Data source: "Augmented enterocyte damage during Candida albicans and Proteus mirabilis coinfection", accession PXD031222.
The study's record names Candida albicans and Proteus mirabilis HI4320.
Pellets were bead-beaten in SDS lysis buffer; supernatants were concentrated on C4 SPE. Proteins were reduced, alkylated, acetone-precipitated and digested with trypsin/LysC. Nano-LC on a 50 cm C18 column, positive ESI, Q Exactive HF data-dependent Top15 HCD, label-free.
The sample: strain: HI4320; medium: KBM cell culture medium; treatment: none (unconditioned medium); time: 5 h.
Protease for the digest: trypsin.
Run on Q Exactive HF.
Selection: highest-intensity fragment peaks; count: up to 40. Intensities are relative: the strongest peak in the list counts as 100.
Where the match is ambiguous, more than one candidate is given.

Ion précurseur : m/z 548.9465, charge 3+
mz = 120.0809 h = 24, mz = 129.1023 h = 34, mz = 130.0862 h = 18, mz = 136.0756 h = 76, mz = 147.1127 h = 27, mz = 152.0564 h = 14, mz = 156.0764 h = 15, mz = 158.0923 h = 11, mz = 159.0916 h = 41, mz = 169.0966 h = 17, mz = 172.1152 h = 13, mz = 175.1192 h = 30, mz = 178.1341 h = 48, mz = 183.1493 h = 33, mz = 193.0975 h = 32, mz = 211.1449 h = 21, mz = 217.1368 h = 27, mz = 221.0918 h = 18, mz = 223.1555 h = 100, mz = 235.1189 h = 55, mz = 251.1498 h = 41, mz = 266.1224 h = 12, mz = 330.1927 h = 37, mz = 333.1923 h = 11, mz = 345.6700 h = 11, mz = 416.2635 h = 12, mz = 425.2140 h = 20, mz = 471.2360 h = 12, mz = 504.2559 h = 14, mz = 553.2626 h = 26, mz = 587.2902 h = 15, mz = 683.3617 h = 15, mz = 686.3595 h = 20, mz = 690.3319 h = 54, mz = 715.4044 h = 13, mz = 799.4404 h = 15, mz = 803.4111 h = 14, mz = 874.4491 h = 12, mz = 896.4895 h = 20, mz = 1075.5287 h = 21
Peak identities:
Y immonium	136.0756
y1-NH3	158.0923
y1	175.1192
internal GY-CO	193.0975
internal GY	221.0918
a2	223.1555
b2	251.1498
internal HQ	266.1224
y5^2	345.6700
y3	425.2140
b4	471.2360
y5	690.3319
y6	803.4111
y7	874.4491
y9	1075.5287
Proposed peptide: HIGYVSNALHQSYR - 0.99
Mods: none
Calculated mass: 1643.8168 Da
Share of listed intensity explained: 44%
Backbone bonds with an ion: 8 of 13
From protein: Molybdenum transport ATP-binding protein (Photorepair protein) (modF, B4EST1)
Protein positions: 337-350
Taxon: Proteus mirabilis
Observed mass: 1643.818 Da
Residues whose order the peaks leave open: H1-I2, G3-Y4, S6-N7, H10-Q11, S12-Y13